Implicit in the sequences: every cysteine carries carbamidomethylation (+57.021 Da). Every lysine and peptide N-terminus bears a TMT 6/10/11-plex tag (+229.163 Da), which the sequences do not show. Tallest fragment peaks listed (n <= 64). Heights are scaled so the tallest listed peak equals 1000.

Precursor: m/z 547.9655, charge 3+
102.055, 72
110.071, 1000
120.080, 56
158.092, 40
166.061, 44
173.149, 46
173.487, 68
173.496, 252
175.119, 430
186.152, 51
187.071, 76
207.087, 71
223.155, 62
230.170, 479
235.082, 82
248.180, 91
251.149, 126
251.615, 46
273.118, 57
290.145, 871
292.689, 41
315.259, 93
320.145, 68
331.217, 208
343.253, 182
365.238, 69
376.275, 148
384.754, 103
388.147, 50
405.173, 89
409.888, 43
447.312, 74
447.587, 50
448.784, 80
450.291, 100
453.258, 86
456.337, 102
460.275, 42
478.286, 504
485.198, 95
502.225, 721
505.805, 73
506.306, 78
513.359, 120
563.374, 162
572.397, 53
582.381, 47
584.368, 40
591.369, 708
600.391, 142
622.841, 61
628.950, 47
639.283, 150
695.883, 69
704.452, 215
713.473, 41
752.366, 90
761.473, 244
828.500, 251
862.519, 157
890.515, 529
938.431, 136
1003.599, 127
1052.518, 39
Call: TFIIGELHPDDR [99%]
Molecular formula: C71[13C]4H117N18[15N]O22
Calculated monoisotopic mass: 1640.8725 Da
Mass error: +1.3 ppm
Share of listed intensity explained: 73%
Backbone bonds with an ion: 11 of 11
From protein: Cytochrome b5 (CYB5A, P00172)
Position in protein: 78-89
Protein's organism: Sus scrofa
Precursor neutral mass: 1640.875 Da
Stretches of unproven order: none
Peak annotations: 175.119 [y1], 290.145 [y2], 405.173 [y3], 502.225 [y4], 251.615 [y4 2+], 639.283 [y5], 320.145 [y5 2+], 752.366 [y6], 938.431 [y8], 331.217 [b1], 478.286 [b2], 591.369 [b3], 704.452 [b4], 761.473 [b5], 890.515 [b6], 1003.599 [b7], 158.092 [y1-NH3], 273.118 [y2-NH3], 388.147 [y3-NH3], 485.198 [y4-NH3], 460.275 [b2-H2O], 450.291 [a2], 563.374 [a3], 862.519 [a6], 187.071 [internal GE], 223.155 [internal LH-CO], 251.149 [internal LH], 102.055 [immonium E], 110.071 [immonium H], 120.080 [immonium F], 230.170 [intact tag]

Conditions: Derived from Sus scrofa domesticus. The protease used was trypsin. Note that the data were acquired on Orbitrap Fusion with HCD fragmentation.